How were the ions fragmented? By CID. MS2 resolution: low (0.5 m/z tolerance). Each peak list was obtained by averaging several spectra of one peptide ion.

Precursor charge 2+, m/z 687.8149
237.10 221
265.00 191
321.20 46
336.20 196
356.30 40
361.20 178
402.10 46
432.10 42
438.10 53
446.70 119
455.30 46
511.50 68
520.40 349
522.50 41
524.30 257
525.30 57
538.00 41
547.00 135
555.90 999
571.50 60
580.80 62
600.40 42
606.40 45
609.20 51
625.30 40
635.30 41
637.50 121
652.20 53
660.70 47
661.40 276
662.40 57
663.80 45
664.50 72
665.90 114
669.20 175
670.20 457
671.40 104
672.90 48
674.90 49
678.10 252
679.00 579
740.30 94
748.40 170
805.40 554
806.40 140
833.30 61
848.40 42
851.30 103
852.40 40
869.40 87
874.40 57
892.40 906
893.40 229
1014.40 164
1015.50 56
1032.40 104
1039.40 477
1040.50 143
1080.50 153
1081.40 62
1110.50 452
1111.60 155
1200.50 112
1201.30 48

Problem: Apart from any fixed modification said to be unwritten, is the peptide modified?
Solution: Modifications to report: none.

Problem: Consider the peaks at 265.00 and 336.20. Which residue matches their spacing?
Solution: A difference of 71.20 is observed; it matches alanine (A), residue mass 71.04.

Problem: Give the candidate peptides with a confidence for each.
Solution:
1. TYAFSGSHYWR	99%

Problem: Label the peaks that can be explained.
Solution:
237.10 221 a2
265.00 191 b2
321.20 46 ?
336.20 196 b3
356.30 40 ?
361.20 178 y2
402.10 46 ?
432.10 42 ?
438.10 53 ?
446.70 119 y7++
455.30 46 a4
511.50 68 ?
520.40 349 y8++
522.50 41 ?
524.30 257 y3
525.30 57 y3 isotope
538.00 41 ?
547.00 135 y9-H2O++
555.90 999 y9++
571.50 60 ?
580.80 62 ?
600.40 42 ?
606.40 45 ?
609.20 51 b6-H2O
625.30 40 ?
635.30 41 ?
637.50 121 y10++
652.20 53 ?
660.70 47 ?
661.40 276 y4
662.40 57 y4 isotope
663.80 45 ?
664.50 72 ?
665.90 114 ?
669.20 175 ?
670.20 457 ?
671.40 104 ?
672.90 48 ?
674.90 49 ?
678.10 252 ?
679.00 579 p-H2O++
740.30 94 ?
748.40 170 y5
805.40 554 y6
806.40 140 y6 isotope
833.30 61 b8-H2O
848.40 42 ?
851.30 103 b8
852.40 40 b8 isotope
869.40 87 ?
874.40 57 y7-H2O
892.40 906 y7
893.40 229 y7 isotope
1014.40 164 b9
1015.50 56 b9 isotope
1032.40 104 ?
1039.40 477 y8
1040.50 143 y8 isotope
1080.50 153 ?
1081.40 62 ?
1110.50 452 y9
1111.60 155 y9 isotope
1200.50 112 b10
1201.30 48 b10 isotope

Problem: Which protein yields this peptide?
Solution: Hemopexin (Hpx, P20059), residues 272 to 282.

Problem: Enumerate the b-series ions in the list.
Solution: b2, b3, b8, b9 and b10.

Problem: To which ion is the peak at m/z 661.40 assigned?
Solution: m/z 661.40 represents y4, namely the last 4 residues (HYWR), charge 1+.

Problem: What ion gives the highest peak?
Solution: Peak at m/z 555.90, assigned y9++: the last 9 residues (AFSGSHYWR), charge 2+.